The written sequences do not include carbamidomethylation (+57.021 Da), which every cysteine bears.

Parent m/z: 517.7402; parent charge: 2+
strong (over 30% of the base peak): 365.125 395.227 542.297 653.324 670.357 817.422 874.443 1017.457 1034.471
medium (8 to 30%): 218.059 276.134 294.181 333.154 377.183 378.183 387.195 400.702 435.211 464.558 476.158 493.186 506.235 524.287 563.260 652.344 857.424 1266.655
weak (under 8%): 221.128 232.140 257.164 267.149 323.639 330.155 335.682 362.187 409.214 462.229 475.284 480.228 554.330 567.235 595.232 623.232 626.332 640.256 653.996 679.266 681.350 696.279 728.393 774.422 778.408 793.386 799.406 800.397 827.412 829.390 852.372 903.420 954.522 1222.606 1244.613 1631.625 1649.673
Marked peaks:
  294.18 y2 +FK
  395.23 y3 +T
  542.30 y4 +F
  670.36 y5 +Q
  335.68 y5²⁺
  817.42 y6 +F
  409.21 y6²⁺
  874.44 y7 +G
  218.06 b2 +CG
  365.13 b3 +F
  493.19 b4 +Q
  640.26 b5 +F
  524.29 y4-H2O
  652.34 y5-H2O
  653.32 y5-NH3
  799.41 y6-H2O
  800.40 y6-NH3
  400.70 y6-NH3²⁺
  857.42 y7-NH3
  476.16 b4-NH3
  623.23 b5-NH3
  1034.47 p
  276.13 internal-FQ
  333.15 internal-GFQ
  377.18 internal-QFT
ID: CGFQFTFK
Chance of being right: 0.99
Theoretical neutral mass: 1033.4691 Da | Intensity explained: 70% | Bonds covered: 6 of 7 | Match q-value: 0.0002 | Protein: DnaJ homolog subfamily A member 2 (Dnaja2, Q9QYJ0) | Location: 280-287 | Measured neutral mass: 1033.466 Da

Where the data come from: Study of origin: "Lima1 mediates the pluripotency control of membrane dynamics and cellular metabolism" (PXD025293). The specimen is from Mus musculus. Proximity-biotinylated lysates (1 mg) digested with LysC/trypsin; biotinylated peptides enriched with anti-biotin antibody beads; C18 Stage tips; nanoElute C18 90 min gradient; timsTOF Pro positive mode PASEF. Experimental condition: treatment: proximity-dependent biotinylation of Lima1 interactors; extract: anti-biotin antibody enrichment of biotinylated peptides. Enzyme used for proteolysis: trypsin. Instrument | timsTOF Pro. These are deconvoluted peaks, so an ion of higher charge, the precursor included, can appear at its 1+ m/z.